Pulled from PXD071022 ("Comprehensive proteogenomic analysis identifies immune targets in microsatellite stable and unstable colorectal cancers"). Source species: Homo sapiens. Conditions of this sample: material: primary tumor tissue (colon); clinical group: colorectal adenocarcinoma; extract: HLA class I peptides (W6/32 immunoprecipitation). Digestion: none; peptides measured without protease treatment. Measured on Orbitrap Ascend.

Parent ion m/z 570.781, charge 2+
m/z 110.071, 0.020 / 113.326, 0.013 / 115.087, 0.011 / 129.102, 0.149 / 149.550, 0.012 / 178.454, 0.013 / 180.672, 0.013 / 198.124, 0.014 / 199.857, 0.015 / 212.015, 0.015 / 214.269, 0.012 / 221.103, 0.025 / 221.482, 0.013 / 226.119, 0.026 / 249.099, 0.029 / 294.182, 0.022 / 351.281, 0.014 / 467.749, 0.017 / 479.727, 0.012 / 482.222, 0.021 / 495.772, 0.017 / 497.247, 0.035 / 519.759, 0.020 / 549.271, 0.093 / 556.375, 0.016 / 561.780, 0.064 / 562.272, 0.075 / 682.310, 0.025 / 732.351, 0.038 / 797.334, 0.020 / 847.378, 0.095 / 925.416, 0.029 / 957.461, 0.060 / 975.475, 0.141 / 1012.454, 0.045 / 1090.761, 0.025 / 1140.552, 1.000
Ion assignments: 294.18: y2 +KF, 682.31: y6, 797.33: y7 +D, 925.42: y8 +K, 1012.45: y9 +S, 732.35: b7, 847.38: b8 +D, 975.48: b9 +K, 198.12: b2-H2O, 957.46: b9-H2O, 479.73: b9-NH3^2, 561.78: p-H2O^2, 562.27: p-NH3^2, 1140.55: p
Possible peptides:
* KSKDGSEDKF 99%
PTMs: none
Elemental formula: C48H77N13O19
Cleavages seen: 7 of 9
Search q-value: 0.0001
Source protein: Phosphatidylinositol 3,4,5-trisphosphate 5-phosphatase 1 (INPP5D, Q92835)
Protein positions: 329-338
Organism: Homo sapiens
Neutral mass: 1139.547 Da
Residues the ladder does not order: G5-E7